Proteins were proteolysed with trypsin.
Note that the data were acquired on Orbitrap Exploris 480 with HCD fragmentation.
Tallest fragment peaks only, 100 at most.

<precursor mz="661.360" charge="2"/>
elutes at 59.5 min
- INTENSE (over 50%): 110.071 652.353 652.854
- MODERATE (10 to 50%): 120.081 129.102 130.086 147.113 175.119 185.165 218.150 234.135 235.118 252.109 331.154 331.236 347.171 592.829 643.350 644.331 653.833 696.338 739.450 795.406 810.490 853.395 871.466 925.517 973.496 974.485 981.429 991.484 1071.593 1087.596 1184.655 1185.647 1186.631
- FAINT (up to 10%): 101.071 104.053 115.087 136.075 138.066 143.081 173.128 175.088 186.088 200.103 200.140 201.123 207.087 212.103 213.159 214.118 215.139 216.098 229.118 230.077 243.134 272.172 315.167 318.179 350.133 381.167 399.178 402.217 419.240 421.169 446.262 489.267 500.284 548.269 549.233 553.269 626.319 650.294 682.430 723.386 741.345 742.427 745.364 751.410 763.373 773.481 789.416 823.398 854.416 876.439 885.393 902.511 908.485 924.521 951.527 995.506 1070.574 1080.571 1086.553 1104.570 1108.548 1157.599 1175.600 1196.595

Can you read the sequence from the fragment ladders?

For precursor m/z 661.360 and charge 2+: neutral mass 1320.705 Da.

y ladder as read from the C-terminus, with water plus a proton (19.018) as the base:
y1 147.113: +128.095 = K
y2 218.150: +71.037 = A
y3 331.236: +113.086 = L/I
y4 446.262: +115.026 = D
y? 773.481: +327.219 = a gap, left open
y? 902.511: +129.030 = E
y? 1087.596: +185.085 = a gap consistent with A + N, or G + Q
y? 1184.655: +97.059 = P
Between the last y ion and the whole peptide (MH+): 137.06 = H

The b ladder begins at 1.007 (a proton) and is read from the N-terminus:
b2 235.118: +234.111 = a gap consistent with A + Y, or F + S, or H + P
b? 549.233: +314.115 = a gap, left open
b? 650.294: +101.061 = T
b? 763.373: +113.079 = L/I
b? 991.484: +228.111 = a gap consistent with D + L/I, or E + V, or M + P
b? 1104.570: +113.086 = L/I
b? 1175.600: +71.030 = A
Step from the last b ion to MH+ less water: 128.10 = K

b 763.373 plus y 446.262 differs from the neutral mass plus two protons by 113.08 = L/I

Combined: HP<gap 185.085>ETLLDLAK. These steps give only the mass of each gap. L is written for L/I.

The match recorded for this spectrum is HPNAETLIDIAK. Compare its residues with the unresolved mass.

185.085 = NA (calculated 185.080)
Total: 1320.704 Da calculated, 1320.705 Da from the precursor.

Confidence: very strong, 99%
Assignments:
110.071: imm H
129.102: y1-H2O
130.086: y1-NH3
147.113: y1
186.088: NA internal
200.140: y2-H2O
201.123: y2-NH3
212.103: PN internal
215.139: TL internal
218.150: y2
229.118: ID internal
235.118: b2
331.154: b3-H2O
331.236: y3
446.262: y4
549.233: b5
592.829: y11^2
650.294: b6
652.353: precursor-H2O^2
652.854: precursor-NH3^2
745.364: b7-H2O
763.373: b7
773.481: y7
902.511: y8
991.484: b9
1070.574: y10-NH3
1086.553: b10-H2O
1087.596: y10
1104.570: b10
1157.599: b11-H2O
1175.600: b11
1184.655: y11